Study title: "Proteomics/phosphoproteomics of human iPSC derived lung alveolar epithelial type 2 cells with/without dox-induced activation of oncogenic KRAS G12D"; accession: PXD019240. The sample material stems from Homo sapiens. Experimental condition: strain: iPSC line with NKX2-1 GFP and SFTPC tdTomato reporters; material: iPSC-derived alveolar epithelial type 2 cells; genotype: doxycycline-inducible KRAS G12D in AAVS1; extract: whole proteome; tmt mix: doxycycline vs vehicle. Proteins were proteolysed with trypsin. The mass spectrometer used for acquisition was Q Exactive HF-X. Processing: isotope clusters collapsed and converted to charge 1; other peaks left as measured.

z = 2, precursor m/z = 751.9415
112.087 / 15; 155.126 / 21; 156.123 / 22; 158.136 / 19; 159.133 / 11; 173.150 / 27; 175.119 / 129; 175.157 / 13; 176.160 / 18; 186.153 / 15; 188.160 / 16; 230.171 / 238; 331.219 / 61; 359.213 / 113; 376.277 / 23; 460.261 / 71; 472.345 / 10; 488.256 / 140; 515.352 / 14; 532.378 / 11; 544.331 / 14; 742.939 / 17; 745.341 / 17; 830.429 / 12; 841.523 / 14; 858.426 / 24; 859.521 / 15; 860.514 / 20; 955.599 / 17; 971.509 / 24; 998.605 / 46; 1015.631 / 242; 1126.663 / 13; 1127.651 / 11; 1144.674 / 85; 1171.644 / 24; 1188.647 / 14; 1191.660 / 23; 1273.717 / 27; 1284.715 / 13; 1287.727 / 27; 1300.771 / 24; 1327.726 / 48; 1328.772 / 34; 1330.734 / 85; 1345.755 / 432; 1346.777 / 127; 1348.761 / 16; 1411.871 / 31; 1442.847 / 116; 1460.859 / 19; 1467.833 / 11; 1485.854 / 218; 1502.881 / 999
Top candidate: [+229.1629]-EEPC[+57.0215]LLK[+229.1629]R, 0.99
Molecular formula: C60[13C]8H117N15[15N]2O18S | Monoisotopic mass: 1501.8692 Da | Precursor error: -0.5 ppm | Backbone bonds with an ion: 6 of 7 | Measured neutral mass: 1501.868 Da | Residues the ladder does not order: P3-C4
Ion assignments: 175.119 is y1 | 532.378 is y2 | 1015.631 is y6 | 1144.674 is y7 | 359.213 is b1 | 488.256 is b2 | 745.341 is b4 | 858.426 is b5 | 971.509 is b6 | 1328.772 is b7 | 515.352 is y2-NH3 | 998.605 is y6-NH3 | 1126.663 is y7-H2O | 1127.651 is y7-NH3 | 331.219 is a1 | 460.261 is a2 | 830.429 is a5 | 1300.771 is a7 | 742.939 is precursor-H2O++ | 1502.881 is precursor | 841.523 is int. PC[+57.0215]LLK[+229.1629] | 112.087 is immonium R-NH3 | 230.171 is tag ion